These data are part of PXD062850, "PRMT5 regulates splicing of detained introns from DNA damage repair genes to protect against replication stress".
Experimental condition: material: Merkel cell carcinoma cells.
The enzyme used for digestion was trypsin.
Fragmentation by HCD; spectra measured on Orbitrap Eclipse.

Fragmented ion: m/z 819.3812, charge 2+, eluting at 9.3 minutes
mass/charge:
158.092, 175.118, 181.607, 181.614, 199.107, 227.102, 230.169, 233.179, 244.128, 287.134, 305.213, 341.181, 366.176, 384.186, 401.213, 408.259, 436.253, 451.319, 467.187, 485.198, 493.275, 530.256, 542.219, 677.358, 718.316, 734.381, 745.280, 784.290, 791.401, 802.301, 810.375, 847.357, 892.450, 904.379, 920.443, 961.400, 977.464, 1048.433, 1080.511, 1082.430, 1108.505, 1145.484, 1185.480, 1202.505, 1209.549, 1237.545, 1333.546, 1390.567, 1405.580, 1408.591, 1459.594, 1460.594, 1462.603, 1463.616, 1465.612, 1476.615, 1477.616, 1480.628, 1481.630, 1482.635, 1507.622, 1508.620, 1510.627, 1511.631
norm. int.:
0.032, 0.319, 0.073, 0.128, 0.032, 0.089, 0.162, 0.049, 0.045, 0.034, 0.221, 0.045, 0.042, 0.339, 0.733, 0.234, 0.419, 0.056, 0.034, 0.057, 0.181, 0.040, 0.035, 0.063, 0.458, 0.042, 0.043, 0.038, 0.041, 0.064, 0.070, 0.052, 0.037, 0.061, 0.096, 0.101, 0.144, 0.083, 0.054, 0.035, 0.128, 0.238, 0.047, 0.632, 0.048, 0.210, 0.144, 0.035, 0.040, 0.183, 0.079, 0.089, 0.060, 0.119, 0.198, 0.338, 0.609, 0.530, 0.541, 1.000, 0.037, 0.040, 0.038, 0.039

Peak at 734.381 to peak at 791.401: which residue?
Delta = 57.020; match: glycine (G) (residue mass 57.021).

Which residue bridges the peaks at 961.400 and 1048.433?
A gap of 87.033 fits serine (S), residue mass 87.032.

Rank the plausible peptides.
(tmtpro)-MGPSGGEGMEPER
Confidence: confident, 99%

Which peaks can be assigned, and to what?
- y1-NH3, 158.092
- y1, 175.118
- internal EP-CO, 199.107
- internal EP, 227.102
- y2-NH3, 287.134
- cleaved tag, 305.213
- y3-NH3, 384.186
- y3, 401.213
- a1, 408.259
- b1, 436.253
- internal PSGGEG, 485.198
- b2, 493.275
- y4, 530.256
- b4, 677.358
- y6, 718.316
- b5, 734.381
- b6, 791.401
- precursor-H2O²⁺, 810.375
- y7, 847.357
- a7, 892.450
- y8, 904.379
- b7, 920.443
- y9, 961.400
- b8, 977.464
- y10, 1048.433
- a9, 1080.511
- b9, 1108.505
- y11, 1145.484
- y12-NH3, 1185.480
- y12, 1202.505
- a10, 1209.549
- b10, 1237.545

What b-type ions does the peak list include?
b1, b2, b4, b5, b6, b7, b8, b9 and b10.

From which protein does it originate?
LIM and SH3 domain protein 1 (LASP1, Q14847), residues 131 to 143.

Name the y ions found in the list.
y1, y3, y4, y6, y7, y8, y9, y10, y11 and y12.